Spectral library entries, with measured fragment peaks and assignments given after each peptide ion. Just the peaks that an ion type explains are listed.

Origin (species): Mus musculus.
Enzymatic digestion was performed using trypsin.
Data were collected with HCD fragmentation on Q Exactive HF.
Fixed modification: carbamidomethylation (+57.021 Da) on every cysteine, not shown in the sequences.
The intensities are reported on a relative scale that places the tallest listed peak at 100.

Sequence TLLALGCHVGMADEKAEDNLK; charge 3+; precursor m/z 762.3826
[
> 187.144 100.0 <a(2)>
> 215.139 92.1 <b(2)>
> 979.462 36.3 <y(18)++>
> 328.223 35.5 <b(3)>
> 1320.610 33.5 <y(12)>
> 887.401 32.3 <y(16)++>
> 1036.008 25.8 <y(19)++>
> 689.350 20.3 <y(6)>
> 943.937 17.2 <y(17)++>
> 946.487 13.6 <y(8)>
> 399.260 13.2 <b(4)>
> 157.134 13.0 <int(LA-CO)>
> 778.879 12.2 <y(14)++>
> 381.249 10.5 <b(4)-H2O>
> 185.129 10.0 <int(LA)>
> 1132.541 9.7 <y(10)>
> 374.239 9.2 <y(3)>
> 817.451 8.6 <y(7)>
> 858.884 7.7 <y(15)++>
> 197.130 7.5 <b(2)-H2O>
> 258.142 7.5 <int(EK)>
> 245.076 7.4 <int(DE)>
]
How sure: near certain, 99%

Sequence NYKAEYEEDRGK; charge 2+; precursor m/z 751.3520
[
> 1096.492 100.0 <y(9)>
> 129.103 84.2 <y(1)-H2O>
> 250.119 69.9 <a(2)>
> 1025.455 33.7 <y(8)>
> 1224.586 32.1 <y(10)>
> 896.412 28.9 <y(7)>
> 612.796 24.9 <y(10)++>
> 477.249 21.4 <b(4)>
> 360.238 19.2 <y(3)>
> 136.076 16.4 <Imm-Y>
> 606.295 13.1 <b(5)>
> 694.329 12.8 <y(11)++>
]
How sure: near certain, 99%

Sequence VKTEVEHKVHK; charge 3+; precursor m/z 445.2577
[
> 129.103 100.0 <y(1)-H2O>
> 553.803 32.3 <y(9)++>
> 544.798 21.5 <y(9)-H2O++>
> 617.851 9.7 <y(10)++>
> 608.846 8.4 <y(10)-H2O++>
> 228.171 8.4 <b(2)>
> 266.161 8.3 <y(2)-H2O>
> 147.113 7.6 <y(1)>
> 439.258 7.4 <parent-H2O+++>
> 648.391 7.3 <y(5)>
> 130.087 7.1 <y(1)-NH3>
> 284.171 7.0 <y(2)>
> 511.336 6.0 <y(4)>
> 494.270 5.7 <y(8)-H2O++>
> 876.505 5.5 <y(7)>
> 110.072 5.4 <Imm-H>
> 438.760 5.2 <y(7)++>
> 777.431 4.8 <y(6)>
> 429.753 4.6 <y(7)-H2O++>
> 383.241 4.6 <y(3)>
> 823.432 3.9 <b(7)>
> 365.231 3.4 <y(3)-H2O>
> 324.701 3.4 <y(5)++>
> 759.422 3.0 <y(6)-H2O>
> 594.333 2.9 <b(10)++>
> 330.167 2.9 <int(TEV)>
> 493.326 2.7 <y(4)-H2O>
> 503.282 2.5 <y(8)++>
> 933.518 2.3 <b(8)-H2O>
> 805.420 2.2 <b(7)-H2O>
> 1088.587 2.1 <y(9)-H2O>
> 1005.558 2.0 <y(8)>
> 412.233 2.0 <y(10)+++>
]
How sure: near certain, 99%

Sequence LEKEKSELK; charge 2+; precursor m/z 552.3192
[
> 129.103 100.0 <y(1)-H2O>
> 215.140 50.5 <a(2)>
> 260.198 48.9 <y(2)>
> 431.258 47.2 <y(7)++>
> 861.511 45.4 <y(7)>
> 147.113 43.2 <y(1)>
> 733.411 42.2 <y(6)>
> 84.081 40.3 <Imm-K-NH3>
> 86.097 34.4 <Imm-L/I>
> 486.772 33.4 <y(8)-H2O++>
> 243.134 25.2 <b(2)>
> 715.401 22.1 <b(6)>
> 495.777 18.3 <y(8)++>
> 476.276 16.8 <y(4)>
> 844.453 16.4 <b(7)>
> 130.087 15.0 <y(1)-NH3>
> 543.809 12.7 <parent-NH3++>
> 604.369 11.2 <y(5)>
> 500.270 9.5 <b(4)>
> 957.531 8.9 <b(8)>
> 102.056 7.8 <Imm-E>
]
How sure: near certain, 99%

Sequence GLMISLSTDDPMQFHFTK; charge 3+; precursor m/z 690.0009
[
> 1035.509 100.0 <y(8)>
> 143.118 47.2 <a(2)>
> 302.154 38.0 <b(3)>
> 171.112 28.5 <b(2)>
> 518.256 28.4 <y(8)++>
> 532.288 25.9 <y(4)>
> 679.359 25.7 <y(5)>
> 395.227 25.1 <y(3)>
> 1453.647 23.4 <y(12)>
> 1150.532 22.2 <y(9)>
> 1265.567 20.4 <y(10)>
> 419.142 19.8 <int(STDD)>
> 807.414 17.0 <y(6)>
> 1366.605 15.4 <y(11)>
> 248.160 15.3 <y(2)>
> 727.325 13.7 <y(12)++>
> 827.385 13.6 <y(14)++>
> 147.113 13.2 <y(1)>
> 788.356 12.1 <int(PMQFHF)>
> 332.109 11.1 <int(TDD)>
> 314.154 10.2 <int(MIS-H2O)>
> 641.290 9.6 <int(PMQFH)>
> 938.458 9.5 <y(7)>
> 332.165 9.0 <int(MIS)>
]
How sure: near certain, 99%